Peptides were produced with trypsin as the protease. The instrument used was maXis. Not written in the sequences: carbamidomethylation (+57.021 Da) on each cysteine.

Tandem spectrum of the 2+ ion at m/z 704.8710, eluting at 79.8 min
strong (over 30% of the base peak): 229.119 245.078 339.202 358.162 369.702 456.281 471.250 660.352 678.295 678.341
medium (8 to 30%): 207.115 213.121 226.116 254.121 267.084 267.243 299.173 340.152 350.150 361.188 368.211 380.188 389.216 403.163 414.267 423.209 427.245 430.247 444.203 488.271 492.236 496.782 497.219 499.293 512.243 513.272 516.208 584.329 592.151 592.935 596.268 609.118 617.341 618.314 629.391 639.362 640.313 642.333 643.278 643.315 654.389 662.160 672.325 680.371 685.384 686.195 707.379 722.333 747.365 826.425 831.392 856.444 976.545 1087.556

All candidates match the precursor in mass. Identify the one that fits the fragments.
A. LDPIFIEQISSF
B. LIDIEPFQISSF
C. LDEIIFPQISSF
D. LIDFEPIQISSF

C; LDEIIFPQISSF.

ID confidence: 0.99
Explained peaks:
340.152 y3
678.341 y6
229.119 b2
358.162 b3
471.250 b4
584.329 b5
339.202 PQI internal
513.272 PQISS internal